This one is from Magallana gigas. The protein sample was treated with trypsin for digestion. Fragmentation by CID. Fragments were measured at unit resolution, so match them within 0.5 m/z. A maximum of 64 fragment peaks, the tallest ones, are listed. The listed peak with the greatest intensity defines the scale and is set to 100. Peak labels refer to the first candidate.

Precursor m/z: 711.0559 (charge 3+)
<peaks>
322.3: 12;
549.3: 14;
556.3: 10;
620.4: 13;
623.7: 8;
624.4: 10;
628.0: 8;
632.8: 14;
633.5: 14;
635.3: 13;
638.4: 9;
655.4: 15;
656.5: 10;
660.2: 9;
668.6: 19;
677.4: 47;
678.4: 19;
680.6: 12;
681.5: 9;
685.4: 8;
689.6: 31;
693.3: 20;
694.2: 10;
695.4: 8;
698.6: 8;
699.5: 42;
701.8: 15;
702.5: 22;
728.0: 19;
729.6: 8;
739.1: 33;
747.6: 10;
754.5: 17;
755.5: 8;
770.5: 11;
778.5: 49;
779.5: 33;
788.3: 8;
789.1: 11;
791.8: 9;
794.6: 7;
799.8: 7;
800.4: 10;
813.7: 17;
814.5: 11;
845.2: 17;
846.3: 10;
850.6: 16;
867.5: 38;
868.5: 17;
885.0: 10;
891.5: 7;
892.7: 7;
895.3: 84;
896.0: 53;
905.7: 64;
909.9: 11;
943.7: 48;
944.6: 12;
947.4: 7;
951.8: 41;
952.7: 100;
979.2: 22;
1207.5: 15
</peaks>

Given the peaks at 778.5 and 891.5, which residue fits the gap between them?
The match is leucine or isoleucine (L/I): gap 113.0, residue mass 113.1.

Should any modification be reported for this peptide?
The answer is no.

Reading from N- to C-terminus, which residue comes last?
Arginine, R.

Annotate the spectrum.
322.3 y2 | 549.3 y4 | 620.4 y5 | 677.4 y6 | 778.5 y7 | 891.5 y8 | 1207.5 y12 | 632.8 y13²⁺ | 689.6 y14²⁺ | 739.1 y15²⁺ | 845.2 y17²⁺ | 952.7 y19²⁺ | 556.3 b5 | 655.4 b6 | 754.5 b7 | 867.5 b8 | 728.0 b15²⁺ | 905.7 b19²⁺ | 979.2 b20²⁺ | 943.7 y19-H2O²⁺ | 638.4 b6-NH3 | 850.6 b8-NH3 | 668.6 b14-H2O²⁺ | 747.6 b16-H2O²⁺ | 678.4 y6 iso1 | 755.5 b7 iso1 | 868.5 b8 iso1

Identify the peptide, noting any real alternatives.
NITNLVVIGGDGSLTGANLFR (prob. 0.99)

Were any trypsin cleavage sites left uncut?
Missed sites: 0.

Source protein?
ATP-dependent 6-phosphofructokinase (A0A8W8NW87), residues 145 to 165 (shared; other genes: 2).

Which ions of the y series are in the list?
y2, y4, y5, y6, y7, y8, y12, y13, y14, y15, y17 and y19.